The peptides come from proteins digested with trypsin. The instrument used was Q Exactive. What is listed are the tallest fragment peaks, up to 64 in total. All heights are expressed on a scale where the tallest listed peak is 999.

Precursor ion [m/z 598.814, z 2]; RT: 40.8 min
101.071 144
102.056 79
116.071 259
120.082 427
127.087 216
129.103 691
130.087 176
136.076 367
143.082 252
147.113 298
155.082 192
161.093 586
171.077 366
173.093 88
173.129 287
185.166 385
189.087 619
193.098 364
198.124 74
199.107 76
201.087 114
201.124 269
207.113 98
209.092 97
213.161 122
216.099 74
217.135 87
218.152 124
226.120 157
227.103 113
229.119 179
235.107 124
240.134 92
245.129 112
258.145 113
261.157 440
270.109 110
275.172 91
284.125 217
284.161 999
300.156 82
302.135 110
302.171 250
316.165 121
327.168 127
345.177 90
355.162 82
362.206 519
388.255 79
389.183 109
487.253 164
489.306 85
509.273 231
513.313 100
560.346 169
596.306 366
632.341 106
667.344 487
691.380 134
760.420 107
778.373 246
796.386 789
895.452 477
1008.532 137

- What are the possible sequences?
  TSLVEASFTNK, 99%

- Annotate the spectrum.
  m/z 147.113: y(1)+
m/z 261.157: y(2)+
m/z 362.206: y(3)+
m/z 509.273: y(4)+
m/z 596.306: y(5)+
m/z 667.344: y(6)+
m/z 796.386: y(7)+
m/z 895.452: y(8)+
m/z 1008.532: y(9)+
m/z 189.087: b(2)+
m/z 302.171: b(3)+
m/z 129.103: y(1)-H2O+
m/z 130.087: y(1)-NH3+
m/z 345.177: y(3)-NH3+
m/z 778.373: y(7)-H2O+
m/z 171.077: b(2)-H2O+
m/z 284.161: b(3)-H2O+
m/z 161.093: a(2)+
m/z 173.093: int EA-CO
m/z 173.129: int SL-CO
m/z 185.166: int LV-CO
m/z 201.087: int EA
m/z 201.124: int SL
m/z 207.113: int SF-CO
m/z 213.161: int LV
m/z 216.099: int TN
m/z 229.119: int VE
m/z 235.107: int SF
m/z 300.156: int VEA
m/z 102.056: imm. E
m/z 120.082: imm. F

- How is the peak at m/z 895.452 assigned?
  The peak at m/z 895.452 is assigned to y(8)+, which represents the last 8 residues (VEASFTNK), charge 1+.

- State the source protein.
  Membrane protein insertase YidC (yidC, A0A0B7GU02, Treponema phagedenis), residues 91 to 101.

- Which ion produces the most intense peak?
  m/z: 284.161 | Ion: b(3)-H2O+ | Description: the first 3 residues (TSL), charge 1+ after loss of water